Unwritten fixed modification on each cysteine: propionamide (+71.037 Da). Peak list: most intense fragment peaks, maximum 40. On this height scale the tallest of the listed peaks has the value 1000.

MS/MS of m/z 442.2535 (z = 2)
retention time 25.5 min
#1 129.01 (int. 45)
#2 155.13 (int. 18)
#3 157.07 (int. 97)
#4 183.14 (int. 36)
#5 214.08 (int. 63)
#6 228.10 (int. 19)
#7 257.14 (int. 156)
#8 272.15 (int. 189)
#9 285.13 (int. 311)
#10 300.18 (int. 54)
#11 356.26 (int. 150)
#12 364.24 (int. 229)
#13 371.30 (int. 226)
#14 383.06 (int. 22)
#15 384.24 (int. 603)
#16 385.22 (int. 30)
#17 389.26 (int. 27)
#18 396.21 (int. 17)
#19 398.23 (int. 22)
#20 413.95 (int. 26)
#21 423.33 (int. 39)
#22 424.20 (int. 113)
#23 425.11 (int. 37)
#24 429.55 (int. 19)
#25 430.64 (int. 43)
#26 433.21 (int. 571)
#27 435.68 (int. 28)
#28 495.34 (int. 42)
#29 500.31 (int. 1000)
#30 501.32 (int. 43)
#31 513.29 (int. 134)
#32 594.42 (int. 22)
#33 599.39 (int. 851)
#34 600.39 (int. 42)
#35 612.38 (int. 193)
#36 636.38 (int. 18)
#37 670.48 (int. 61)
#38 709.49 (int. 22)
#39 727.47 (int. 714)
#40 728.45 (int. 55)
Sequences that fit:
1) GVGAVEVPR: 0.99
PTMs: none | Formula: C38H66N12O12 | Calculated mass: 882.4923 Da | Mass error: +0.1 ppm | Explained intensity: 92% | Cleavages seen: 7 of 8 | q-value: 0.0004 | Neutral mass: 882.492 Da | Order not fixed by the main ion series: P8-R9
Fragment matches: 157.07 -> b2; 214.08 -> b3; 257.14 -> a4; 272.15 -> y2; 285.13 -> b4; 300.18 -> y5++; 356.26 -> a5; 364.24 -> y7++; 371.30 -> y3; 384.24 -> b5; 385.22 -> b5 isotope; 413.95 -> y8++; 433.21 -> p-H2O++; 495.34 -> b6-H2O; 500.31 -> y4; 501.32 -> y4 isotope; 513.29 -> b6; 594.42 -> b7-H2O; 599.39 -> y5; 600.39 -> y5 isotope; 612.38 -> b7; 670.48 -> y6; 727.47 -> y7; 728.45 -> y7 isotope

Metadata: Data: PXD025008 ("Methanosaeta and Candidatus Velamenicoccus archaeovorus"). The sample: run type: fraction series; organism: Methanosaeta and Candidatus Velamenicoccus archaeovorus (enrichment culture); material: cells; medium: methanogenic medium with limonene as carbon source; fraction: gel slice 01. The digestion used trypsin. Instrument: LTQ Orbitrap Velos; fragmentation: CID. Expect fragment mass errors of up to 0.5 m/z.